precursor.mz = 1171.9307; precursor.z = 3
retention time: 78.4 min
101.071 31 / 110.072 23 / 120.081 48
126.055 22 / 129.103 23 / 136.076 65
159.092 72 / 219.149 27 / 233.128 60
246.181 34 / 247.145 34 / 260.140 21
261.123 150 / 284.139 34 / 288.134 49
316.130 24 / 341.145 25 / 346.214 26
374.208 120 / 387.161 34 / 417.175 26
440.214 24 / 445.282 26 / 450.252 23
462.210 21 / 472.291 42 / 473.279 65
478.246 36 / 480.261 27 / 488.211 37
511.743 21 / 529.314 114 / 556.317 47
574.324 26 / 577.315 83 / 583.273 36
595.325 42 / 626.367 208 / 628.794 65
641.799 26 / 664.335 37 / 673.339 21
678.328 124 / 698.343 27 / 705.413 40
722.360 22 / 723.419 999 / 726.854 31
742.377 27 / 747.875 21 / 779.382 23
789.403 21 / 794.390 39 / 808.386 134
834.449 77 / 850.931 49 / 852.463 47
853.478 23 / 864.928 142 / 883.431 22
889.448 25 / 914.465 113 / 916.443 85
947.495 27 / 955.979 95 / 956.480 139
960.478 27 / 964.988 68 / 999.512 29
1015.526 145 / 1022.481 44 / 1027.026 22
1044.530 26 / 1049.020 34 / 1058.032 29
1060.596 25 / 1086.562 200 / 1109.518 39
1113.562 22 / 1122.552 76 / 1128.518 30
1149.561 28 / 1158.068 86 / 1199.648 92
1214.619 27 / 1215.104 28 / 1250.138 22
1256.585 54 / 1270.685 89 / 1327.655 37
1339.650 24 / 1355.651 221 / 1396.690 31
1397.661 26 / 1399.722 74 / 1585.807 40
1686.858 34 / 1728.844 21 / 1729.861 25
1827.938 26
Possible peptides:
* VFSPGPHGHPDQVPYIVTWEAIAYEPPPWVK - 99%
PTMs: none
Chemical formula: C170H237N39O43
Precursor error: +4.1 ppm
Matched intensity: 83%
Bond coverage: 22 of 30
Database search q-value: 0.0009
Precursor neutral mass: 3512.770 Da
Annotated peaks: immonium Q 101.071 | immonium H 110.072 | immonium F 120.081 | y(1)-H2O 129.103 | immonium Y 136.076 | immonium W 159.092 | a(2) 219.149 | internal-PY-CO 233.128 | y(2) 246.181 | b(2) 247.145 | internal-TW-CO 260.140 | internal-PY 261.123 | internal-PW 284.139 | internal-TW 288.134 | internal-WE 316.130 | internal-PDQ 341.145 | internal-PYI 374.208 | internal-TWE 417.175 | internal-PDQV 440.214 | internal-VPYI 473.279 | internal-PPPW 478.246 | internal-PPWV 480.261 | internal-TWEA 488.211 | y(4) 529.314 | internal-PYIVT 574.324 | internal-PPPWV 577.315 | internal-PGPHGH 583.273 | y(5) 626.367 | b(12)^2 628.794 | b(13)^2 678.328 | b(7) 722.360 | y(6) 723.419 | b(14)^2 726.854 | b(8) 779.382 | b(15)^2 808.386 | y(7)-H2O 834.449 | y(7) 852.463 | b(16)^2 864.928 | b(17)^2 914.465 | b(9) 916.443 | b(18)-H2O^2 955.979 | b(18)-NH3^2 956.480 | b(18)^2 964.988 | y(8) 1015.526 | b(19)-H2O^2 1049.020 | b(19)^2 1058.032 | y(9) 1086.562 | b(20)^2 1122.552 | b(11) 1128.518 | b(21)-NH3^2 1149.561 | b(21)^2 1158.068 | y(10) 1199.648 | b(22)^2 1214.619 | b(23)^2 1250.138 | b(12) 1256.585 | y(11) 1270.685 | a(13) 1327.655 | b(13) 1355.651 | y(12) 1399.722 | y(13) 1585.807 | y(14) 1686.858 | b(16) 1728.844 | b(16) 13C 1729.861 | b(17) 1827.938

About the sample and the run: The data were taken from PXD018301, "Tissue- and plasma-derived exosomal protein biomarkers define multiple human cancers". The study covers Homo sapiens and Mus musculus. The study profiles the proteome of exosomes and exomeres from cancer cell lines, tissue explants, plasma and other bodily fluids to find pan-exosome markers and cancer-specific exosomal protein biomarkers. The sample: strain: AsPC-1 (pancreatic cancer cell line); material: exosomes from cell culture supernatant; extract: sequential ultracentrifugation, tryptic digest. Proteolysis was carried out with trypsin. Fragmentation | HCD.